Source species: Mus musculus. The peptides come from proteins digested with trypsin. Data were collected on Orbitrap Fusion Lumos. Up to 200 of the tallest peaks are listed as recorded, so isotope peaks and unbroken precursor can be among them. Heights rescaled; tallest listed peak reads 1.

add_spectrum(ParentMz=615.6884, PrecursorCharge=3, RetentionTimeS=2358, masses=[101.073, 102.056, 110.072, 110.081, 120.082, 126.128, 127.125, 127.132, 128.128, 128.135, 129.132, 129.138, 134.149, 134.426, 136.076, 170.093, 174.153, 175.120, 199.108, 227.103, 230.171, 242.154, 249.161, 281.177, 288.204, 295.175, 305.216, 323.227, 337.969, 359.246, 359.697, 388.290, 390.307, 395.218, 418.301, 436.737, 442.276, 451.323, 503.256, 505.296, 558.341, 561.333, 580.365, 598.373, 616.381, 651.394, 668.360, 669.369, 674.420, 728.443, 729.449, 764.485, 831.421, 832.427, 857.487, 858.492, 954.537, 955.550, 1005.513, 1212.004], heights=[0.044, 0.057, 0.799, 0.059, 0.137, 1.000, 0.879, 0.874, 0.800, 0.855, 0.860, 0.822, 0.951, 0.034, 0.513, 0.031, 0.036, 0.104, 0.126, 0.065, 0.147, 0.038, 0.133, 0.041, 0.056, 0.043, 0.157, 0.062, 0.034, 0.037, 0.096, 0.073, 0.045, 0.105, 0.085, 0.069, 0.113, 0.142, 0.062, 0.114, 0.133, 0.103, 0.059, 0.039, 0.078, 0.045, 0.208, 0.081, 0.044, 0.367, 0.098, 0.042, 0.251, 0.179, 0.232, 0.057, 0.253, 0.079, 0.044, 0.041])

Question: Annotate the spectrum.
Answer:
  451.323 y1 +K(+304.21)
  580.365 y2 +E
  651.394 y3 +A
  764.485 y4 +L
  505.296 b2 +(+304.21)-AE
  668.360 b3 +Y
  831.421 b4 +Y
  102.056 imm E
  110.072 imm H
  136.076 imm Y
  305.216 intact tag
  126.128 reporter ion
  127.125 reporter ion
  127.132 reporter ion
  128.128 reporter ion
  128.135 reporter ion
  129.132 reporter ion
  129.138 reporter ion
  134.149 reporter ion
  669.369 b3 iso1
  832.427 b4 iso1

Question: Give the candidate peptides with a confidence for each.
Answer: (+304.21)-AEYYHLLAEK(+304.21)
Match probability: 0.99

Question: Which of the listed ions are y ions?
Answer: y1, y2, y3 and y4.